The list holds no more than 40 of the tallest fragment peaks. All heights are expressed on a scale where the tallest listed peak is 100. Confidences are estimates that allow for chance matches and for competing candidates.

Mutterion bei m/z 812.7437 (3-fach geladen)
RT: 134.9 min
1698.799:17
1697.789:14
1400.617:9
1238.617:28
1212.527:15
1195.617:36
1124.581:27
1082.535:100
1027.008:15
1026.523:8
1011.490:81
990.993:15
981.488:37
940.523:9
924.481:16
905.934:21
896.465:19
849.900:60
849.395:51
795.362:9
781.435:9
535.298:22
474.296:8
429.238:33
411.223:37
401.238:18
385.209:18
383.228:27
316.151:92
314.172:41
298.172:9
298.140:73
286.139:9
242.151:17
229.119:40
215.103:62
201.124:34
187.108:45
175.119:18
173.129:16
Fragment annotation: {"b21²⁺": 1011.49, "b2": 215.10, "y17²⁺+i": 849.90, "y17²⁺": 849.40, "a2": 187.11, "b3": 314.17, "y18²⁺": 905.93, "b4": 385.21, "y17+i": 1698.80, "int(VAA)": 242.15, "y20²⁺": 990.99, "y12": 1212.53, "y17": 1697.79, "y14": 1400.62, "y21²⁺": 1026.52}
Sequence: DVVAAGLLPSLSTHGDGASC[Carbamidomethyl]LNGPK
How sure: 90%
Modified residues: carbamidomethylation on C20 | Monoisotopic mass: 2435.2115 Da | Share of listed intensity explained: 39% | Bonds covered: 9 of 24 | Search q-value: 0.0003 | Source protein: Glycoside hydrolase family 5 domain-containing protein (THAPSDRAFT_25507, B8LDK2) | Position in protein: 446-470 | Observed mass: 2435.209 Da | Order not fixed by the main ion series: D1-V2, G6-L7, P9-L11, S12-T13, H14-L21, N22-K25

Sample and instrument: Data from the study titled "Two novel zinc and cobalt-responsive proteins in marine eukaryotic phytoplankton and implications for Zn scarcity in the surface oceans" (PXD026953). Sample details: organism: Thalassiosira pseudonana; strain: CCMP1335; material: whole cells; treatment: cobalt added (no zinc); time: log phase; medium: EDTA-buffered trace metal seawater medium. The protein sample was treated with trypsin for digestion. The experiment used Q Exactive as its mass spectrometer.